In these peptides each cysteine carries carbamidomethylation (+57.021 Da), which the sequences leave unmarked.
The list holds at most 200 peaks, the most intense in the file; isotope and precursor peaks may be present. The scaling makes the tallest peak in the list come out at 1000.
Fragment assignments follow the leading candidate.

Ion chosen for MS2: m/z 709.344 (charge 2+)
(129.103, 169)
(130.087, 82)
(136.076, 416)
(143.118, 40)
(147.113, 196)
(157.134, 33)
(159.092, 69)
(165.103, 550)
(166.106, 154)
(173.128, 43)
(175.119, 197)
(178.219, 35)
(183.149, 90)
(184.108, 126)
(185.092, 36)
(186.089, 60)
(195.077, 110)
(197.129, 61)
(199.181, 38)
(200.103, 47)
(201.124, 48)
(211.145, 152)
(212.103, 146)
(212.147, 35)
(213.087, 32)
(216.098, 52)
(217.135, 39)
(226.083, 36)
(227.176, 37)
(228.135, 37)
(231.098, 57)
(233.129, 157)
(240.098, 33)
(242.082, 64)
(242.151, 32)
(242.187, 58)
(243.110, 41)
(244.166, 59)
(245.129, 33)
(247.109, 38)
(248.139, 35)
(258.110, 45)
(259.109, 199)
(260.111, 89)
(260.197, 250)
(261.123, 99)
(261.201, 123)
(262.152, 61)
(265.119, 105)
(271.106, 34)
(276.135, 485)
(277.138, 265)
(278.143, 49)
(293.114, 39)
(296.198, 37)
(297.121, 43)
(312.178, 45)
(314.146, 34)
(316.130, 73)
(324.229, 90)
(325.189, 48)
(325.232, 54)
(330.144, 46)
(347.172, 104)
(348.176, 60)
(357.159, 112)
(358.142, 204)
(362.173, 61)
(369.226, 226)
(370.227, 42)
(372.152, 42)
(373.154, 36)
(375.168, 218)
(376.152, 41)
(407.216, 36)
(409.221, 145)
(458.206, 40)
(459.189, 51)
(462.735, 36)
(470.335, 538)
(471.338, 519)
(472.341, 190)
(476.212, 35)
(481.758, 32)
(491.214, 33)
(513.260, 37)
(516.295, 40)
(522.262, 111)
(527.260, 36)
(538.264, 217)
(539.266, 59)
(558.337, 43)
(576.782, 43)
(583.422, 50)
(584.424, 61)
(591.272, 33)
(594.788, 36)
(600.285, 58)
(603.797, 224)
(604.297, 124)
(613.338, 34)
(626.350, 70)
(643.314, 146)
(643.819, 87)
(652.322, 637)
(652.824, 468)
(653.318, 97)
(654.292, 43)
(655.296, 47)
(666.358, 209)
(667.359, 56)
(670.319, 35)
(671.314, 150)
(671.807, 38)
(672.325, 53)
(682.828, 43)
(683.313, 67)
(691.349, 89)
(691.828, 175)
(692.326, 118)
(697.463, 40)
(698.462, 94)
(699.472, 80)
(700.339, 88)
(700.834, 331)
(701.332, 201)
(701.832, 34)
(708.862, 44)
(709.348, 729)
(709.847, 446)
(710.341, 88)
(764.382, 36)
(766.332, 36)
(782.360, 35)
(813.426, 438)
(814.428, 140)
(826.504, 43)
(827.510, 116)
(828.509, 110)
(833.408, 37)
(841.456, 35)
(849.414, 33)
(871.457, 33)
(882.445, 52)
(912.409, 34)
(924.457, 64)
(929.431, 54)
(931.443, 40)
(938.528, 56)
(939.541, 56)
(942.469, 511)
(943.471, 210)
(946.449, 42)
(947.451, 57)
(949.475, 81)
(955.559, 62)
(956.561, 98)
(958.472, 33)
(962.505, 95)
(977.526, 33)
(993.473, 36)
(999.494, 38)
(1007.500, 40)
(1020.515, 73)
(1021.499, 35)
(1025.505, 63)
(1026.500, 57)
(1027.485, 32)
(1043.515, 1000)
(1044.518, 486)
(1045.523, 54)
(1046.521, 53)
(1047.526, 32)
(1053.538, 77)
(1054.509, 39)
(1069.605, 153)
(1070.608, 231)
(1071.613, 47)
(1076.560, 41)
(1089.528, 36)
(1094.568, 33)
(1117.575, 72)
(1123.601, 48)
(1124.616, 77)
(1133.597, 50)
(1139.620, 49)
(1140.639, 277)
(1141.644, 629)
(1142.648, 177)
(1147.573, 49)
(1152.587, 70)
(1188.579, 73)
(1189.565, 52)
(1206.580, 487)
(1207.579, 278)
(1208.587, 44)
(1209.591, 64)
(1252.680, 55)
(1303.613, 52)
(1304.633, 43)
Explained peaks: imm. Y (136.076), y1 (175.119), a2 (184.108), b2-NH3 (195.077), b2 (212.103), internal TE-H2O (213.087), internal TE (231.098), internal PY-CO (233.129), internal YT-H2O (247.109), internal PY (261.123), y2 (262.152), internal YT (265.119), a3 (347.172), b3-H2O (357.159), b3-NH3 (358.142), internal PYT (362.173), b3 (375.168), y6++ (407.216), y3 (409.221), b4-H2O (458.206), b4-NH3 (459.189), y7-H2O++ (462.735), b4 (476.212), internal PYTE (491.214), y8-H2O++ (513.260), y8++ (522.262), y4 (538.264), y4 isotope (539.266), y9-H2O++ (594.788), y9++ (603.797), y9++ isotope (604.297), y10-H2O++ (643.314), y10-H2O++ isotope (643.819), y10++ (652.322), y10++ isotope (652.824), y5 (666.358), y5 isotope (667.359), precursor-H2O++ (700.339), precursor-NH3++ (700.834), precursor-NH3++ isotope (701.332), precursor-NH3++ 2nd isotope (701.832), y6 (813.426), y6 isotope (814.428), y7-H2O (924.457), y7 (942.469), y7 isotope (943.471), y8-H2O (1025.505), y8-H2O isotope (1026.500), y8 (1043.515), y8 isotope (1044.518), y8 2nd isotope (1045.523), y8 3rd isotope (1046.521), y9-H2O (1188.579), y9-NH3 (1189.565), y9 (1206.580), y9 isotope (1207.579), y9 2nd isotope (1208.587), y9 3rd isotope (1209.591)
Proposed peptides:
* NPYTEFKEFSR - almost certain, 99%
Formula: C65H92N16O20; Matched intensity: 43%; Cleavages seen: 10 of 10; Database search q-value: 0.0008; Precursor neutral mass: 1416.673 Da; Specificity: one end was not made by the enzyme; Order not shown by the fragments: none

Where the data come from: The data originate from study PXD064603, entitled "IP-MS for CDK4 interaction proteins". The sample under study is from Homo sapiens. The sample: strain: HEK-293T; material: cells; genotype: Flag empty vector; treatment: anti-Flag immunoprecipitation; time: 48 h after transfection; extract: Flag M2-agarose pull-down, SDS-PAGE. Digest: trypsin. The spectra come from Orbitrap Fusion Lumos, and fragmentation was by HCD.